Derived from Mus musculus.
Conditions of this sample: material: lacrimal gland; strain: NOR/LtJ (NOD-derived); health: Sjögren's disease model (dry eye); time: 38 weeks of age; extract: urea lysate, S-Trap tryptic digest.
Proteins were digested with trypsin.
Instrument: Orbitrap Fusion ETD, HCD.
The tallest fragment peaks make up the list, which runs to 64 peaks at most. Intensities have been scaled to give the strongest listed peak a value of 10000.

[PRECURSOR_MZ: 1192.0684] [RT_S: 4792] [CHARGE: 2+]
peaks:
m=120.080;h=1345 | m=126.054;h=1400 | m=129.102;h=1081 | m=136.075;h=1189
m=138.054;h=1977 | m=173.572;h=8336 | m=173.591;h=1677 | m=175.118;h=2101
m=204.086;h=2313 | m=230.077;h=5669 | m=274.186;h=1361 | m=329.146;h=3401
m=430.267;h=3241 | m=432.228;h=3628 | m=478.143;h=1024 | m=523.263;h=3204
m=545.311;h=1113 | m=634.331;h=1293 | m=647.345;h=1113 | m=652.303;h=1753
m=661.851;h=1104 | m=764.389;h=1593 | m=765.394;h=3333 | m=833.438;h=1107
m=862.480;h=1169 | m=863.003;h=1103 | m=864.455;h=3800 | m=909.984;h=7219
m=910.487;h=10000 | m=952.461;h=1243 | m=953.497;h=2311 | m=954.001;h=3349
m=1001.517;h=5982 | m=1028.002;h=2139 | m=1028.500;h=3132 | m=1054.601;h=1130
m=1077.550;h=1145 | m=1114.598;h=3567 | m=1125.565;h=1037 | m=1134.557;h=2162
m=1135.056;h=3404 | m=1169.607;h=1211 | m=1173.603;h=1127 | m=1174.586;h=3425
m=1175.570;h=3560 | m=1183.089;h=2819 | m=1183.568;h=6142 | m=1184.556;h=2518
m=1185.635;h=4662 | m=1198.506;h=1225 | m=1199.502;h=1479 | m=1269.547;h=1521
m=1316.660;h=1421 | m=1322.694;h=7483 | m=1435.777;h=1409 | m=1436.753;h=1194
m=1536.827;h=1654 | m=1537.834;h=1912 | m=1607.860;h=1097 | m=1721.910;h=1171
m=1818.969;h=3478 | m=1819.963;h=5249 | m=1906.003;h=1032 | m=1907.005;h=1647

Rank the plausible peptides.
DNVC(mmts)SPGGATIHALHVLESGGFR (prob. 0.99)

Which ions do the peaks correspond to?
120.080: immonium F
175.118: y1
230.077: b2
329.146: b3
478.143: b4
523.263: y5
652.303: y6
661.851: y12(2+)
765.394: y7
864.455: y8
909.984: y18(2+)
910.487: y18(2+) M+1
953.497: y19(2+)
954.001: y19(2+) M+1
1001.517: y9
1028.002: y20(2+)
1028.500: y20(2+) M+1
1114.598: y10
1125.565: y22-18(2+)
1134.557: y22(2+)
1135.056: y22(2+) M+1
1183.568: p-17(2+)
1185.635: y11
1198.506: b12
1199.502: b12 M+1
1269.547: b13
1322.694: y12
1435.777: y13
1536.827: y14
1537.834: y14 M+1
1607.860: y15
1721.910: y17
1818.969: y18
1819.963: y18 M+1
1906.003: y19
1907.005: y19 M+1

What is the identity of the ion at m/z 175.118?
The annotation at m/z 175.118 is y1, which stands for the last residue (R), charge 1+.